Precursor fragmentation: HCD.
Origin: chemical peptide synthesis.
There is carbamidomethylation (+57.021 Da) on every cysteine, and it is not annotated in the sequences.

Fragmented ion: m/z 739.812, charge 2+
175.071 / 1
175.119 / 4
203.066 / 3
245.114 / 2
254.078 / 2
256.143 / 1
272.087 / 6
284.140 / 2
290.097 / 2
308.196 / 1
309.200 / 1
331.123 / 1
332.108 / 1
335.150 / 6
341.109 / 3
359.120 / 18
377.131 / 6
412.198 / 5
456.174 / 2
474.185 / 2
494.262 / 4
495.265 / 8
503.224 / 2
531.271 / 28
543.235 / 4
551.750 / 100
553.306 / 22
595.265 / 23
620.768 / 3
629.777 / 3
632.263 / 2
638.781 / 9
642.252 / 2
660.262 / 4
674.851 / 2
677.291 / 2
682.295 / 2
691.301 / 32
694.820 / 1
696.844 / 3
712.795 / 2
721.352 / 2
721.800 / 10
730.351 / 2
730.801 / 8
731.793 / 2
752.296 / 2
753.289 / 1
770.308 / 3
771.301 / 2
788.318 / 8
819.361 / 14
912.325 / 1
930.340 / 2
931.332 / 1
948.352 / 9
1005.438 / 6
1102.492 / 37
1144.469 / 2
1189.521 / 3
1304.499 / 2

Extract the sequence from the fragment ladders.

In neutral form, the 2+ precursor at m/z 739.812 has a mass of 1477.609 Da.

Reading from the C-terminal end, the y series starts at water plus a proton (19.018):
y1 175.119: +156.101 = R
y2 335.150: +160.031 = C(+57.02)
y4 531.271: +196.121 = maybe P + V; order not shown
y5 691.301: +160.030 = C(+57.02)
y6 819.361: +128.060 = Q
y7 1005.438: +186.077 = W
y8 1102.492: +97.054 = P
y9 1189.521: +87.029 = S
Between the last y ion and the whole peptide (MH+): 289.10 = an unresolved gap

Reading from the N-terminal end, the b series starts at a proton (1.007):
b2 203.066: +202.059 = maybe A + M, or D + S; order not shown
b3 290.097: +87.031 = S
b4 377.131: +87.034 = S
b5 474.185: +97.054 = P
b6 660.262: +186.077 = W
b7 788.318: +128.056 = Q
b8 948.352: +160.034 = C(+57.02)
b10 1144.469: +196.117 = maybe P + V; order not shown
b11 1304.499: +160.030 = C(+57.02)
Gap from the last b ion to MH+ - H2O: 156.11 = R

That gives [202.059]SSPWQC[196.117]CR; these steps do not settle the rest.

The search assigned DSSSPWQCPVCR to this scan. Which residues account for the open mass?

202.059 Da is DS, whose residues add up to 202.059.
196.117 Da is PV, whose residues add up to 196.121.
Peptide mass: 1477.608 Da (calculated).

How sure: firm, 99%
Labelled peaks: 175.071 a2; 175.119 y1; 203.066 b2; 256.143 internal PW-CO; 272.087 b3-H2O; 284.140 internal PW; 290.097 b3; 335.150 y2; 359.120 b4-H2O; 377.131 b4; 412.198 internal PWQ; 456.174 b5-H2O; 474.185 b5; 503.224 y7²⁺; 531.271 y4; 543.235 y8-NH3²⁺; 551.750 y8²⁺; 595.265 y9²⁺; 629.777 y10-H2O²⁺; 632.263 a6; 638.781 y10²⁺; 642.252 b6-H2O; 660.262 b6; 682.295 y11²⁺; 691.301 y5; 730.801 precursor-H2O²⁺; 770.308 b7-H2O; 771.301 b7-NH3; 788.318 b7; 819.361 y6; 930.340 b8-H2O; 931.332 b8-NH3; 948.352 b8; 1005.438 y7; 1102.492 y8; 1144.469 b10; 1189.521 y9; 1304.499 b11